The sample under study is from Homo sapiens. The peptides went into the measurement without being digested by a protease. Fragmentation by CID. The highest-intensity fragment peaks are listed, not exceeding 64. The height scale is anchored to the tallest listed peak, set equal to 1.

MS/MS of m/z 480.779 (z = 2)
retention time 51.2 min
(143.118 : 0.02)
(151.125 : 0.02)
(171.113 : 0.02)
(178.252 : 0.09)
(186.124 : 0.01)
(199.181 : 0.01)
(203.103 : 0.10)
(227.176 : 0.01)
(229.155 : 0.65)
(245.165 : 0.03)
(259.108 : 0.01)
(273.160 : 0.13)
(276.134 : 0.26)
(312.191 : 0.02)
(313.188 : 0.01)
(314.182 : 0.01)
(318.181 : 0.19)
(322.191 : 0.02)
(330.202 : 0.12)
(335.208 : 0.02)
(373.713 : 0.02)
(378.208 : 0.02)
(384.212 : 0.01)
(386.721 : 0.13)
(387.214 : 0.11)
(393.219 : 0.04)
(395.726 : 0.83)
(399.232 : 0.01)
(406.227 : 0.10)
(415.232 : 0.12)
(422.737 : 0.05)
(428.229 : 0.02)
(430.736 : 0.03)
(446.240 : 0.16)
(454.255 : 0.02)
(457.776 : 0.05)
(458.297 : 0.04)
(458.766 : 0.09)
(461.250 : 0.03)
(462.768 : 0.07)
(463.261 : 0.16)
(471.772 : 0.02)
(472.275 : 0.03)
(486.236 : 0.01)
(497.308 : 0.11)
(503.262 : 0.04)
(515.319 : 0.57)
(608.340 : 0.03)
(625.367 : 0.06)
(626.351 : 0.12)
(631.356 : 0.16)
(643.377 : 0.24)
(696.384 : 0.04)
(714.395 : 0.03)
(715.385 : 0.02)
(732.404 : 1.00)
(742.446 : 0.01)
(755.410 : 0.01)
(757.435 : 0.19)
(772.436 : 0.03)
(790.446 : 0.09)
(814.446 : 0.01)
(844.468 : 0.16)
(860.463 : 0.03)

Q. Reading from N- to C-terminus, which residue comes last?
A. Leucine or isoleucine, symbol L/I.

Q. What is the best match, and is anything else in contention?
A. GLFQGKTPL [99%]

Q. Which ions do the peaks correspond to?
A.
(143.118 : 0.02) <a2>
(151.125 : 0.02) <unknown>
(171.113 : 0.02) <b2>
(178.252 : 0.09) <unknown>
(186.124 : 0.01) <int. GK>
(199.181 : 0.01) <unknown>
(203.103 : 0.10) <unknown>
(227.176 : 0.01) <unknown>
(229.155 : 0.65) <y2>
(245.165 : 0.03) <unknown>
(259.108 : 0.01) <unknown>
(273.160 : 0.13) <unknown>
(276.134 : 0.26) <int. FQ>
(312.191 : 0.02) <y3-H2O>
(313.188 : 0.01) <y6-H2O++>
(314.182 : 0.01) <int. QGK>
(318.181 : 0.19) <b3>
(322.191 : 0.02) <y6++>
(330.202 : 0.12) <y3>
(335.208 : 0.02) <unknown>
(373.713 : 0.02) <unknown>
(378.208 : 0.02) <unknown>
(384.212 : 0.01) <unknown>
(386.721 : 0.13) <y7-H2O++>
(387.214 : 0.11) <y7-NH3++>
(393.219 : 0.04) <unknown>
(395.726 : 0.83) <y7++>
(399.232 : 0.01) <unknown>
(406.227 : 0.10) <b8-H2O++>
(415.232 : 0.12) <b8++>
(422.737 : 0.05) <unknown>
(428.229 : 0.02) <b4-H2O>
(430.736 : 0.03) <unknown>
(446.240 : 0.16) <b4>
(454.255 : 0.02) <unknown>
(457.776 : 0.05) <unknown>
(458.297 : 0.04) <y4>
(458.766 : 0.09) <unknown>
(461.250 : 0.03) <int. FQGK>
(462.768 : 0.07) <unknown>
(463.261 : 0.16) <unknown>
(471.772 : 0.02) <precursor-H2O++>
(472.275 : 0.03) <unknown>
(486.236 : 0.01) <b5-NH3>
(497.308 : 0.11) <y5-H2O>
(503.262 : 0.04) <b5>
(515.319 : 0.57) <y5>
(608.340 : 0.03) <unknown>
(625.367 : 0.06) <y6-H2O>
(626.351 : 0.12) <y6-NH3>
(631.356 : 0.16) <b6>
(643.377 : 0.24) <y6>
(696.384 : 0.04) <unknown>
(714.395 : 0.03) <b7-H2O>
(715.385 : 0.02) <unknown>
(732.404 : 1.00) <b7>
(742.446 : 0.01) <unknown>
(755.410 : 0.01) <unknown>
(757.435 : 0.19) <unknown>
(772.436 : 0.03) <y7-H2O>
(790.446 : 0.09) <y7>
(814.446 : 0.01) <unknown>
(844.468 : 0.16) <unknown>
(860.463 : 0.03) <unknown>

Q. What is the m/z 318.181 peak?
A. The annotation at m/z 318.181 is b3, which stands for the first 3 residues (GLF), charge 1+.

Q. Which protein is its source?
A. Targeting protein for Xklp2 (TPX2, Q9ULW0), residues 53 to 61.

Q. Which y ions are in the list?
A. y2, y3, y4, y5, y6 and y7.